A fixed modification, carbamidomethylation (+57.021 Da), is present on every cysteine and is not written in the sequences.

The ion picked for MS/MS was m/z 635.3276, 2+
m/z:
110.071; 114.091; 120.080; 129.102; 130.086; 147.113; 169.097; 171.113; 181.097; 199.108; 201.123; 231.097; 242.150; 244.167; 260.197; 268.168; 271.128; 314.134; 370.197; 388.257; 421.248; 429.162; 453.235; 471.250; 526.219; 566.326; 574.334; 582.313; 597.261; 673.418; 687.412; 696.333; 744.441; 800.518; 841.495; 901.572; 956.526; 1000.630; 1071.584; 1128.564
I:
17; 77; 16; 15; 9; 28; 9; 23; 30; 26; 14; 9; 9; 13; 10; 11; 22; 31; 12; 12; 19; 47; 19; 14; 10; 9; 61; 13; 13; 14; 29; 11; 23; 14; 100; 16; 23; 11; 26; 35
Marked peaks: 147.113 y1+ | 260.197 y2+ | 388.257 y3+ | 574.334 y4+ | 744.441 y6+ | 841.495 y7+ | 421.248 y7++ | 956.526 y8+ | 1128.564 y10+ | 199.108 b2+ | 314.134 b3+ | 429.162 b4+ | 526.219 b5+ | 597.261 b6+ | 129.102 y1-H2O+ | 130.086 y1-NH3+ | 181.097 b2-H2O+ | 114.091 a1+ | 171.113 a2+ | 169.097 int PA | 242.150 int QL | 268.168 int PAV
Proposed peptides:
1. [+42.0106]-VGDDPAVWQLK, 99%
Mods: acetylation on the N-terminus
Chemical formula: C58H88N14O18
Calculated mass: 1268.6401 Da
Precursor error: +0.4 ppm
Backbone bonds with an ion: 10 of 10
From protein: Talin-1 (TLN1, Q9Y490)
Residues: 2105-2115
Protein's organism: Homo sapiens
Neutral mass: 1268.641 Da
Residues whose order the peaks leave open: none

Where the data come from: Species sampled: Homo sapiens. The protein sample was treated with trypsin for digestion. Fragmentation by HCD.